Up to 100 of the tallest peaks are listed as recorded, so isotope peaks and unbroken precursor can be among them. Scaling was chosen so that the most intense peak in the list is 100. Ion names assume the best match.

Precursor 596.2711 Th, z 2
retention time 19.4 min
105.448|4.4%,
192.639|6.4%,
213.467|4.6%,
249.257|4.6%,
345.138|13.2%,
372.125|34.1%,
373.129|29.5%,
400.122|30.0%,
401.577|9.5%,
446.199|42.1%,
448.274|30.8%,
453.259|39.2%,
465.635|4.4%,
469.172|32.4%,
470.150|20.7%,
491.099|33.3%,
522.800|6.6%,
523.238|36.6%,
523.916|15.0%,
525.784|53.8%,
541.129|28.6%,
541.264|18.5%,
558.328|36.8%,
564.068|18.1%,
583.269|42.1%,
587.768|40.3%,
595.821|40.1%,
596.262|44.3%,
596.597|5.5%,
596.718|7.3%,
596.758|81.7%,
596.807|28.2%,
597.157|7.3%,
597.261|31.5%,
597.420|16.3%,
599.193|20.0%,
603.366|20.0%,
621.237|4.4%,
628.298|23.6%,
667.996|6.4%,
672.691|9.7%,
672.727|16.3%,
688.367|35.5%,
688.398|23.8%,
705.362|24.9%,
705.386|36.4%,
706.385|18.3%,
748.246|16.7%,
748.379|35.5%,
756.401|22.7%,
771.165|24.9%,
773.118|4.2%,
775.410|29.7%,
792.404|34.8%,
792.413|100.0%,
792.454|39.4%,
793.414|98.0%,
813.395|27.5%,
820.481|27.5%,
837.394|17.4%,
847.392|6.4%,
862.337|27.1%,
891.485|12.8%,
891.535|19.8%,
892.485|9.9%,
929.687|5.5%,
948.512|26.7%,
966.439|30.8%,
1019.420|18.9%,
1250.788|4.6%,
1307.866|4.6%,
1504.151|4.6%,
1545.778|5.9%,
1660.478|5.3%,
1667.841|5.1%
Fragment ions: 448.274 is y4; 705.386 is y6 +EQ; 792.413 is y7 +S; 891.485 is y8 +V; 948.512 is y9 +G; 400.122 is b3 +Y[+79.9663]GV; 558.328 is y5-H2O; 688.367 is y6-NH3; 372.125 is a3; 587.768 is precursor-NH3++; 706.385 is y6 13C; 793.414 is y7 13C; 892.485 is y8 13C
Suggested sequence: Y[+79.9663]GVSEQTSLK
Conf.: very high
Other possibilities: nothing close
Calculated mass: 1190.5220 Da | Precursor mass error: +4.7 ppm | Share of listed intensity explained: 28% | Bonds covered: 5 of 9 | Organism: Homo sapiens | Measured neutral mass: 1190.528 Da | Stretches of unproven order: E5-Q6, T7-K10

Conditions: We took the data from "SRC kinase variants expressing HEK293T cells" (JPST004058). The sample was prepared from Homo sapiens. The sample: strain: HEK293T; material: cell lysate; extract: TiO2 phosphopeptide enrichment. The digesting enzyme was trypsin.